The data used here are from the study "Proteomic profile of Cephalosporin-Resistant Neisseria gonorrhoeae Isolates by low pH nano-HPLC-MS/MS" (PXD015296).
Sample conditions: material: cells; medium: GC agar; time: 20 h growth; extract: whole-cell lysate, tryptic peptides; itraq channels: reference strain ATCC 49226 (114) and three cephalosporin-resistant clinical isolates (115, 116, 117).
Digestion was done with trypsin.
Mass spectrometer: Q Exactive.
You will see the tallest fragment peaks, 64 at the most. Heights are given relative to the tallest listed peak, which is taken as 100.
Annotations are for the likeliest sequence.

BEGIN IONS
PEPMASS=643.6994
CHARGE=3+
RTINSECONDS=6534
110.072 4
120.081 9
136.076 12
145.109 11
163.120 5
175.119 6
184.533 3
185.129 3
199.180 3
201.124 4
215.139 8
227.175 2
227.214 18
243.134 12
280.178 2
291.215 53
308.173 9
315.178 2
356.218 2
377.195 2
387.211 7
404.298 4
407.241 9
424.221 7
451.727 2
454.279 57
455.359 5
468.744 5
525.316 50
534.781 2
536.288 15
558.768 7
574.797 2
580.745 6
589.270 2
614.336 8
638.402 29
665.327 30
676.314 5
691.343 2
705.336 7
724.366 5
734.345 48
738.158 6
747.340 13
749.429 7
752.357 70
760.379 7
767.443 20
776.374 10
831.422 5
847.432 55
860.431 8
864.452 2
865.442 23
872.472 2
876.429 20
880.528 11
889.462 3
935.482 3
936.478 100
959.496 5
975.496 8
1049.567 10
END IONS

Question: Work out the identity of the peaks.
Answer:
291.215  y1 +K[iTRAQ4plex]
454.279  y2 +Y
525.316  y3 +A
638.402  y4 +L
767.443  y5 +E
880.528  y6 +L
308.173  b1 +[iTRAQ4plex]-Y
407.241  b2 +V
536.288  b3 +E
665.327  b4 +E
752.357  b5 +S
865.442  b6 +L
936.478  b7 +A
1049.567  b8 +I
749.429  y5-18
734.345  b5-18
847.432  b6-18
280.178  a1
724.366  a5
185.129  LA internal
199.180  IL-28 internal
201.124  SL internal
215.139  LE-28 internal
227.175  IL internal
243.134  LE internal
356.218  ILE internal
136.076  Imm-Y
145.109  cleaved tag

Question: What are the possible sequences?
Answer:
1. [iTRAQ4plex]-YVEESLAILELAYK[iTRAQ4plex]: very high

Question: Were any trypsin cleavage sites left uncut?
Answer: The peptide contains none.